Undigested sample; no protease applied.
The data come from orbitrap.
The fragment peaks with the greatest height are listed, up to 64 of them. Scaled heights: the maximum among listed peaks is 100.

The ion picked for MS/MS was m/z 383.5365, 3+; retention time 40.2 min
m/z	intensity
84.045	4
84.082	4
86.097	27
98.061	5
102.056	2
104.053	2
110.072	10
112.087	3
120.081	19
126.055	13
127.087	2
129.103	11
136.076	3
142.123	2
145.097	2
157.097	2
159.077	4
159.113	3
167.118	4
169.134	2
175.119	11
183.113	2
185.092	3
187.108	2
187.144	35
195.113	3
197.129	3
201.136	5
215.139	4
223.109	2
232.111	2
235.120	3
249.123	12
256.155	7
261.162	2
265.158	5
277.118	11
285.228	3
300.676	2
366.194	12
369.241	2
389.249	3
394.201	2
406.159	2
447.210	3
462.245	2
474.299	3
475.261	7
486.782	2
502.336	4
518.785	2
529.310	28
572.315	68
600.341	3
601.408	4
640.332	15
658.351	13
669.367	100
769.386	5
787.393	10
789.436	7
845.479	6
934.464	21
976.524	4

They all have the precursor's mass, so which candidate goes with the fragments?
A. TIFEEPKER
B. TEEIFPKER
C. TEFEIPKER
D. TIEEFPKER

A. The number of matched b and y ions is 8 for A, 3 for B, 3 for C and 5 for D.

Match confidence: 99%
What each peak is: a2 = 187.14, y4 = 529.31, imm(L/I) = 86.10, y7 = 934.46, imm(F) = 120.08, y5 = 658.35, y1 = 175.12, y6 = 787.39, y4-H2O(2+) = 256.16, y6-H2O = 769.39, y4(2+) = 265.16, imm(E-H2O) = 84.05, imm(K-NH3) = 84.08, b2 = 215.14, b2-H2O = 197.13, imm(R-NH3) = 112.09, imm(E) = 102.06, y6(2+) = 394.20, internal FEE = 406.16